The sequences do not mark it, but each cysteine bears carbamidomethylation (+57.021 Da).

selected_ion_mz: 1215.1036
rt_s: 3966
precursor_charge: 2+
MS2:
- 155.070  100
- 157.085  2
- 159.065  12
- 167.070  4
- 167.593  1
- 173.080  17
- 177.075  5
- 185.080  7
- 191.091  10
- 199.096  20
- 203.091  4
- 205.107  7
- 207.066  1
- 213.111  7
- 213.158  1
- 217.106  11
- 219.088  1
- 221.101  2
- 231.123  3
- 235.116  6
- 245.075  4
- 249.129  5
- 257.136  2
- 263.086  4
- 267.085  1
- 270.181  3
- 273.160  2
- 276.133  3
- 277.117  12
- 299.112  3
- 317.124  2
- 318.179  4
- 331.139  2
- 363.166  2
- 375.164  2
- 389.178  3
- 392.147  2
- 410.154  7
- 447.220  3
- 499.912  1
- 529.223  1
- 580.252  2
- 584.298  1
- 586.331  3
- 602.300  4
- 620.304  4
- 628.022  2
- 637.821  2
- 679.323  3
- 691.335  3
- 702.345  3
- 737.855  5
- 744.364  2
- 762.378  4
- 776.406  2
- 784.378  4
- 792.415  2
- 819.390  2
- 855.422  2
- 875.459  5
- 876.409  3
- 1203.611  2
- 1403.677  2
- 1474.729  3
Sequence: FQSSAVAALQEAAEAYLVGLFED (firm, 99%)
Formula: C110H165N25O37
Calculated mass: 2428.1798 Da
Mass error: +5.3 ppm
Intensity explained: 16%
Backbone bonds with an ion: 14 of 22
Neutral mass: 2428.193 Da
Peptide ends: one end was not made by the enzyme
Annotation: 263.086 y2; 410.154 y3; 580.252 y5; 679.323 y6; 792.415 y7; 276.133 b2; 363.166 b3; 620.304 b6; 691.335 b7; 762.378 b8; 875.459 b9; 1203.611 b12; 1403.677 b14; 1474.729 b15; 245.075 y2-H2O; 392.147 y3-H2O; 602.300 b6-H2O; 744.364 b8-H2O

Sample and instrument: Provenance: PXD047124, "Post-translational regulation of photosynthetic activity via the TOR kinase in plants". Origin (species): Nicotiana benthamiana. Sample details: material: leaf; treatment: AZD-8055 (TOR inhibitor); dose: 10 µM. Cleaved with trypsin. Recorded with HCD fragmentation (instrument: Q Exactive).